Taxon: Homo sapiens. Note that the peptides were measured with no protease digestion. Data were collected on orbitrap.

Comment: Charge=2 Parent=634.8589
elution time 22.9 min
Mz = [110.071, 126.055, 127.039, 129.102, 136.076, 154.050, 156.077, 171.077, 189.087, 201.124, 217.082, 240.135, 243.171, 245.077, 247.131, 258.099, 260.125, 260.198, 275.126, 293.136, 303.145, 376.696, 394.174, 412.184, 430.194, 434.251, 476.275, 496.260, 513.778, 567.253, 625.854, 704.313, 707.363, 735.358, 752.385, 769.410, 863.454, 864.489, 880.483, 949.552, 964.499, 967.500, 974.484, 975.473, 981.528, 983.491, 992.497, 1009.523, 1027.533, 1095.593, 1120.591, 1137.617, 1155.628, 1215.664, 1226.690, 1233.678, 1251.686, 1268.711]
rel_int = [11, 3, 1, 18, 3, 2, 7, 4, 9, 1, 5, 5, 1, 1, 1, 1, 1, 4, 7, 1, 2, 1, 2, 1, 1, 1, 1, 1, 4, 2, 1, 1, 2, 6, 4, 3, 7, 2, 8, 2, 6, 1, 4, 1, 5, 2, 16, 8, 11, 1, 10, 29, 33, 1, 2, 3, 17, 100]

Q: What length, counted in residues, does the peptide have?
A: Peptide length = 9 residues.

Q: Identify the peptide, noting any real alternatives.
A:
1) YRRFEKEKL	99%

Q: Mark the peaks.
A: 136.076 imm Y, 243.171 y2-17, 260.198 y2, 303.145 b2-17, 376.696 b5^2+, 476.275 b3, 496.260 b7-18^2+, 625.854 p-18^2+, 735.358 b5-17, 752.385 b5, 863.454 b6-17, 880.483 b6, 949.552 y7, 981.528 a7, 992.497 b7-17, 1009.523 b7, 1120.591 b8-17, 1137.617 b8, 1268.711 p

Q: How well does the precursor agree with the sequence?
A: That is an error of -0.4 ppm, since the calculated m/z is 634.8591.

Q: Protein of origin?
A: Integrin beta-2 (ITGB2, P05107), residues 735 to 743.

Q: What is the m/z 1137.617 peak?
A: m/z 1137.617 represents b8, namely the first 8 residues (YRRFEKEK), charge 1+.